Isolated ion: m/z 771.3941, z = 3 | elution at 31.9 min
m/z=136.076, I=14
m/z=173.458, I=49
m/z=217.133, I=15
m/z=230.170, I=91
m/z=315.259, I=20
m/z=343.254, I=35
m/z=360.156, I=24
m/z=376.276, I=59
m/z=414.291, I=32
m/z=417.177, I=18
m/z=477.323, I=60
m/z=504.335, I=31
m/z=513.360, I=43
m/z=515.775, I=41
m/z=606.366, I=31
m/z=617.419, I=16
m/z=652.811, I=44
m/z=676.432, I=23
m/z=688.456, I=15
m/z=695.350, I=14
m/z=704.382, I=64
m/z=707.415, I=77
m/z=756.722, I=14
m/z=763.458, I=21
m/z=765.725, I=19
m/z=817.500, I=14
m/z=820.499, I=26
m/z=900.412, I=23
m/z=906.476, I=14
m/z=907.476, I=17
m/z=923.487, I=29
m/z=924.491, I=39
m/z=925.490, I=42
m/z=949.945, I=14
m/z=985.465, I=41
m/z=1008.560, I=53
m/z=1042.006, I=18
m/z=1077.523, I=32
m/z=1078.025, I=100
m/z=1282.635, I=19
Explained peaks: 376.276 [y1] | 477.323 [y2] | 606.366 [y3] | 707.415 [y4] | 820.499 [y5] | 1008.560 [y7] | 695.350 [y10++] | 900.412 [y13++] | 949.945 [y14++] | 985.465 [y15++] | 343.254 [b1] | 414.291 [b2] | 513.360 [b3] | 763.458 [b5] | 923.487 [b6] | 315.259 [a1] | 765.725 [parent-NH3+++] | 136.076 [Y immonium] | 230.170 [cleaved tag]
Interpretation: [TMT6plex]-IAVYSC[Carbamidomethyl]PFDGMITETK[TMT6plex] + a sodium ion in place of a proton (+21.982 Da) (site open) (90%)
Protein's organism: Homo sapiens; Precursor neutral mass: 2311.160 Da

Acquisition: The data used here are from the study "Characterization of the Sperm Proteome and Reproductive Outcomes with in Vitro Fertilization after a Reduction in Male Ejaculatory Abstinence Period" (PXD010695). Sample species: Homo sapiens. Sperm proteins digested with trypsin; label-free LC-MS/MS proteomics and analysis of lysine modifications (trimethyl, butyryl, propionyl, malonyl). Conditions of this sample: material: sperm from semen; clinical group: normal. The protease here was trypsin. Recorded with HCD fragmentation (instrument: Orbitrap Fusion).